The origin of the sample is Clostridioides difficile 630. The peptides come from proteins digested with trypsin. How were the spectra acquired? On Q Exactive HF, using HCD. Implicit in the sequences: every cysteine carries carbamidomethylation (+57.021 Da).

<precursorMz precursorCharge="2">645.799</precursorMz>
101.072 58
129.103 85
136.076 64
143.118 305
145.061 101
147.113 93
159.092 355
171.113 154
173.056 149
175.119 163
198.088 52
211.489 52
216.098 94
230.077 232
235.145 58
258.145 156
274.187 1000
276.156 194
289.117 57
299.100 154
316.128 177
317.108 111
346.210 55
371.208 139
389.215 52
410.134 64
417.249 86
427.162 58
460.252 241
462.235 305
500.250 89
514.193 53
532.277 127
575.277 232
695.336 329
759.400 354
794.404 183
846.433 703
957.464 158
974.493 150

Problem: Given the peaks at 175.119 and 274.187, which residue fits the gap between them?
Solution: The residue matching the gap of 99.068 is valine (V), residue mass 99.068.

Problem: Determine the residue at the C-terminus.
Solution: Arginine, R.

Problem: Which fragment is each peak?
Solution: 274.187: y2, 846.433: y8, 759.400: y7, 460.252: y4, 230.077: b3, 575.277: y5, 175.119: y1, 957.464: y9-NH3, 299.100: b4-H2O, 974.493: y9, 173.056: b2, 371.208: y3-H2O, 317.108: b4, 145.061: a2, 216.098: internal SQ, 101.072: imm Q, 427.162: b5-H2O, 289.117: a4, 514.193: b6-H2O, 198.088: internal SQ-H2O, 389.215: y3

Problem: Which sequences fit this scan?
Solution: DGGSQSLADADVR
P(correct): 99%

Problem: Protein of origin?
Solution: Glycine reductase complex component B subunits alpha and beta (Selenoprotein PB alpha/beta) (grdE, Q185M5), residues 346 to 358.

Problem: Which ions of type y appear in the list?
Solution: y1, y2, y3, y4, y5, y7, y8 and y9.

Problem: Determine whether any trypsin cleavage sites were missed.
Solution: There are none.